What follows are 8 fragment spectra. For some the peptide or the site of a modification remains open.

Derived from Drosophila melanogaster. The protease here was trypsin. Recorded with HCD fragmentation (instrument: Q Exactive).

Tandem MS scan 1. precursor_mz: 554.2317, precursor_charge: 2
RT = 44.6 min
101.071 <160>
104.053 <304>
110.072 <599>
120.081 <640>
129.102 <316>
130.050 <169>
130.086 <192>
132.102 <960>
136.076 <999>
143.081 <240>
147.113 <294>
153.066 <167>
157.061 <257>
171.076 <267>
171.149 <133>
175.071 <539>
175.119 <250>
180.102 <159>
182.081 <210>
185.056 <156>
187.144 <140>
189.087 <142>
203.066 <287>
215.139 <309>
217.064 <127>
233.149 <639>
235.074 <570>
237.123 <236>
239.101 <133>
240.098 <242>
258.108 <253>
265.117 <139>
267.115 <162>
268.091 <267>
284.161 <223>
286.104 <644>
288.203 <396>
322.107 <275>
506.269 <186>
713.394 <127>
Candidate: unassigned
Measured neutral mass: 1106.449 Da

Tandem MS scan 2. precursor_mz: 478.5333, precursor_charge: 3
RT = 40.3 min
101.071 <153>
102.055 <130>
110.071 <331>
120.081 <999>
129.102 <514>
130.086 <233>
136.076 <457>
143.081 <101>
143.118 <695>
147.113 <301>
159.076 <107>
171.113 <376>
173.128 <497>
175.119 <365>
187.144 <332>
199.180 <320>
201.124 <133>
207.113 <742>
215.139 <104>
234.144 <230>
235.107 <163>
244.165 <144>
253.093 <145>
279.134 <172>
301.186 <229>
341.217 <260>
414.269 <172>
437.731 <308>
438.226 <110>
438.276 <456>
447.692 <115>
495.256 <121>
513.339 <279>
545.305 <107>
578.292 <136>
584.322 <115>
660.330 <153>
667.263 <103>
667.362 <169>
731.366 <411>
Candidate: unidentified
Measured neutral mass: 1432.578 Da

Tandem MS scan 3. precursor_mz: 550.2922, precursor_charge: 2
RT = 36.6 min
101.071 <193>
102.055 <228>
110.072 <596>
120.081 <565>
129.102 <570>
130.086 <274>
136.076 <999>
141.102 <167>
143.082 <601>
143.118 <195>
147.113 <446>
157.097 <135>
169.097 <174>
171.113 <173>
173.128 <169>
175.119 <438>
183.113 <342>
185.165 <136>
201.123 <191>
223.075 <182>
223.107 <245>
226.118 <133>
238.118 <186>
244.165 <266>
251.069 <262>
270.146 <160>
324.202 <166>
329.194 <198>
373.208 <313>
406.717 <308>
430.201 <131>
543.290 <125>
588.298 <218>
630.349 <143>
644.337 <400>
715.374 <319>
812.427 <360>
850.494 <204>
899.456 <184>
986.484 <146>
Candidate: not identified
Measured neutral mass: 1098.570 Da

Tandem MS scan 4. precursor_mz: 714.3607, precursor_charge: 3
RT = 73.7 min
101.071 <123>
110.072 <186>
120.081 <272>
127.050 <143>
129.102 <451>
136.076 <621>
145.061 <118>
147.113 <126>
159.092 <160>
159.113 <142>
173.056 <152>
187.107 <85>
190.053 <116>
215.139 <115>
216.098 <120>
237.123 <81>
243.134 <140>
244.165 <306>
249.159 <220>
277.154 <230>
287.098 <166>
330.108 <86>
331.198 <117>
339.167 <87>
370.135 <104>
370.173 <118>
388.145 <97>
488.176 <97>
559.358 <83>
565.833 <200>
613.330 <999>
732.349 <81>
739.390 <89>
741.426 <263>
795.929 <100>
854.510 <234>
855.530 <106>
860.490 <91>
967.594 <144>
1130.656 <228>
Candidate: not identified
Measured neutral mass: 2140.060 Da

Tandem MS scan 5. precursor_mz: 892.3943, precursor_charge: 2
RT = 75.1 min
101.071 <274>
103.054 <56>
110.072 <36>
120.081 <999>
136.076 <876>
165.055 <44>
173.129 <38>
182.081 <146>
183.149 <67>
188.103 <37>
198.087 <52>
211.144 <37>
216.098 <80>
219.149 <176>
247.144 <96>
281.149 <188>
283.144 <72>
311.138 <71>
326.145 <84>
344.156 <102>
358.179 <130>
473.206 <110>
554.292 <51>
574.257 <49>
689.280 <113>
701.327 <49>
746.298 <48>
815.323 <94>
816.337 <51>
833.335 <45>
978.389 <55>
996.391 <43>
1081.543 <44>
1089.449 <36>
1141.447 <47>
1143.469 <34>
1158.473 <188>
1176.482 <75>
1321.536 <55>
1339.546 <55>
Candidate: no confident match
Measured neutral mass: 1782.774 Da

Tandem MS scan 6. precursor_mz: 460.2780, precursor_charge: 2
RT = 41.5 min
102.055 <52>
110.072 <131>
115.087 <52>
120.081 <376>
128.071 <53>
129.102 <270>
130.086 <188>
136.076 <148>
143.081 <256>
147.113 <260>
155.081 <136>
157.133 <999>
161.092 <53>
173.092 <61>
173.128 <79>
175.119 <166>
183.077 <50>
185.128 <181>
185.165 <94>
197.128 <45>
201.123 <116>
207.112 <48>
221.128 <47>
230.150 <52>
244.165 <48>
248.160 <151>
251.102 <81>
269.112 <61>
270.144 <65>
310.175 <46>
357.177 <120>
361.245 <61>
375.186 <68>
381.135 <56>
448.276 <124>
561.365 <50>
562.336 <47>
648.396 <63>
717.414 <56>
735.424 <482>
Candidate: AISSISLTK (prob. 99%)
Calculated monoisotopic mass: 918.5386 Da
Protein's organism: Drosophila melanogaster
Measured neutral mass: 918.541 Da
Peak labels:
y(1)-H2O 129.102
y(1)-NH3 130.086
y(1) 147.113
a(2) 157.133
internal IS-CO 173.128
b(2) 185.128
internal IS 201.123
y(2)-H2O 230.150
a(3) 244.165
y(2) 248.160
y(3) 361.245
internal SSIS 375.186
y(4) 448.276
y(5) 561.365
y(6) 648.396
y(7)-H2O 717.414
y(7) 735.424

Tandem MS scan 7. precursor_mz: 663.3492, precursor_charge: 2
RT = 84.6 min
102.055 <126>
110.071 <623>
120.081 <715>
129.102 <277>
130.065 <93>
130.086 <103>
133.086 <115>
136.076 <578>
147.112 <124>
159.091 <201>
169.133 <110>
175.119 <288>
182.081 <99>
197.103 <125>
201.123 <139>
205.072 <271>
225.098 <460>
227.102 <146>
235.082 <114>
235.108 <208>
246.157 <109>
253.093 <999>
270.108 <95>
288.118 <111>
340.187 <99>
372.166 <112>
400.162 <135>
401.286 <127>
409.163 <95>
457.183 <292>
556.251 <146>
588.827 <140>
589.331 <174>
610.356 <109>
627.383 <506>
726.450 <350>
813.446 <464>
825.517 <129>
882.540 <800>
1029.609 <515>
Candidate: unidentified
Measured neutral mass: 1324.684 Da

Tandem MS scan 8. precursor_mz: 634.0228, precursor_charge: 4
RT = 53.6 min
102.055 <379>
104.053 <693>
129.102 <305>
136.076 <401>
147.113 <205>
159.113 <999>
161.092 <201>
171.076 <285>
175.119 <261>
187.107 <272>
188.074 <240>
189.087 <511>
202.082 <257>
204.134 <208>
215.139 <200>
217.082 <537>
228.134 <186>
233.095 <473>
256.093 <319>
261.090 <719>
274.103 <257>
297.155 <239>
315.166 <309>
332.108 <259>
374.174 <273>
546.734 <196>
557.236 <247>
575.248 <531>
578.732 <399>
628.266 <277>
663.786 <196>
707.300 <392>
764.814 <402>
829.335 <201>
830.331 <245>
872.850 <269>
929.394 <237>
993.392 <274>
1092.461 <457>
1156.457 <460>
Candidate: unknown
Measured neutral mass: 2532.062 Da